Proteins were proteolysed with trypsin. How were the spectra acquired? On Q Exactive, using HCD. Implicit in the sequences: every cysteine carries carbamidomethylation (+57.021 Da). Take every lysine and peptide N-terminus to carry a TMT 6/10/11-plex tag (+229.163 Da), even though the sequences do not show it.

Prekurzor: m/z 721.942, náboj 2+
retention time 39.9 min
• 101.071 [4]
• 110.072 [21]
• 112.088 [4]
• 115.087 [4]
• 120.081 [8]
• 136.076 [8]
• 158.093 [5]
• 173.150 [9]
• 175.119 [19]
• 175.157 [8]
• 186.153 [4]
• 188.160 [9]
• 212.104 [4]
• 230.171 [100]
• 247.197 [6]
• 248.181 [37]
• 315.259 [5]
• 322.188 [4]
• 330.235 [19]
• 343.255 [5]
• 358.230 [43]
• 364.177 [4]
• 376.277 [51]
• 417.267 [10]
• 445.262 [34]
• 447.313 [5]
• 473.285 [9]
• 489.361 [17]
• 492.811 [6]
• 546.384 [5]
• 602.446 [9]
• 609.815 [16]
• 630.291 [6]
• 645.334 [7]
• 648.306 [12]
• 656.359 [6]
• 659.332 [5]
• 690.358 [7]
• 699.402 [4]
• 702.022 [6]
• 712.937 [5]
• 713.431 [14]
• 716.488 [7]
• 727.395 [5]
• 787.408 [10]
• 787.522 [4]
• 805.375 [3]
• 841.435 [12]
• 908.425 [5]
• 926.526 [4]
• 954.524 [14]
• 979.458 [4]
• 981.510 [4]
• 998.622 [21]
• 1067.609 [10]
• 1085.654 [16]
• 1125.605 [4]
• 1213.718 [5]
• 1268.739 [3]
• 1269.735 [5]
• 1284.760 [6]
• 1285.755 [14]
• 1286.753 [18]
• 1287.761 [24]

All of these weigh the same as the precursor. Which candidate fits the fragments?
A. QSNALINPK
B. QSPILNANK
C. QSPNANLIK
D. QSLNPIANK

Answer: C, QSPNANLIK.

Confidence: very high, 99%
Peak labels:
101.07,immonium Q
230.17,intact tag
330.24,a1
358.23,b1
376.28,y1
417.27,a2
445.26,b2
489.36,y2
602.45,y3
656.36,b4
699.40,a5
712.94,parent-H2O^2
713.43,parent-NH3^2
716.49,y4
727.40,b5
787.52,y5
841.44,b6
926.53,a7
954.52,b7
998.62,y7
1067.61,b8
1085.65,y8